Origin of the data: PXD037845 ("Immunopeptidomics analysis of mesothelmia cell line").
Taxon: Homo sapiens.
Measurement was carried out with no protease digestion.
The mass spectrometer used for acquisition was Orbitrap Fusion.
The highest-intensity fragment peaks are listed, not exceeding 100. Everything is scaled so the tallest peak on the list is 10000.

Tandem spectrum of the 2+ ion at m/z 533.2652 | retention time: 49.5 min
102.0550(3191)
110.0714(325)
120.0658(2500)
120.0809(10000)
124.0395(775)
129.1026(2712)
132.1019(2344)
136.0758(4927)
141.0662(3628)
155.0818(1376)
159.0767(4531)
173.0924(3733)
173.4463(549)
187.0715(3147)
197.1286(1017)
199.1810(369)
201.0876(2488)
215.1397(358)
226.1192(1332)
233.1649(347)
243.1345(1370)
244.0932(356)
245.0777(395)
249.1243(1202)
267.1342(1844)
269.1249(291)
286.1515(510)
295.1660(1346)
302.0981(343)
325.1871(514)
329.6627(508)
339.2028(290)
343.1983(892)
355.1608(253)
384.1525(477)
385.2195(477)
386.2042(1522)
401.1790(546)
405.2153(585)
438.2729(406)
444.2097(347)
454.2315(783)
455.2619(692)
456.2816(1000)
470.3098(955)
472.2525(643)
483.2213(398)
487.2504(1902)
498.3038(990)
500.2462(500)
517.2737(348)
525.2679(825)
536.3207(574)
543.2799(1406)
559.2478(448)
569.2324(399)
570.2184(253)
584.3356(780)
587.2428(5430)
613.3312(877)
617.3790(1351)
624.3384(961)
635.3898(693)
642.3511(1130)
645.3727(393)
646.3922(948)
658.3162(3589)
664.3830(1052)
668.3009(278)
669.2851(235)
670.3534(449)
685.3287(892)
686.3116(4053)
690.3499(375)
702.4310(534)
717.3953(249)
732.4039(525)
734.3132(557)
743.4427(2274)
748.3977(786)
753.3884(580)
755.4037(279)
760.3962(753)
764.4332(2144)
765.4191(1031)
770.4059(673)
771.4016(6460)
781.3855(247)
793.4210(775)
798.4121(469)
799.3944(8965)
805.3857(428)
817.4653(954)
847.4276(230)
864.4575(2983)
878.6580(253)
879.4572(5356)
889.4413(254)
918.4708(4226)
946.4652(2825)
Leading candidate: GEDERVLFT, almost certain, 99%
PTMs: none; Formula: C46H72N12O17; Theoretical neutral mass: 1064.5138 Da; Precursor error: +1.9 ppm; Backbone bonds with an ion: 7 of 8; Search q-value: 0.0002; From protein: TRPM8 channel-associated factor 1 (TCAF1, Q9Y4C2); Location: 161-169
Interpreted peaks:
120.08 imm(F)
799.39 b7+
771.40 a7+
587.24 b5+
879.46 y7+
159.08 a2+
918.47 a8+
686.31 b6+
658.32 a6+
102.06 y1-H2O+
187.07 b2+
946.47 b8+
120.07 y1+
764.43 y6+
267.13 y2+
617.38 y5-H2O+
249.12 y2-H2O+
498.30 int(ERVL)
635.39 y5+
401.18 int(DER)
286.15 int(ER)
500.25 int(DERV)
385.22 int(ERV)
559.25 a5+
569.23 b5-H2O+
245.08 int(ED)
302.10 b3+
668.30 b6-H2O+
570.22 b5-NH3+
781.39 b7-H2O+
669.29 b6-NH3+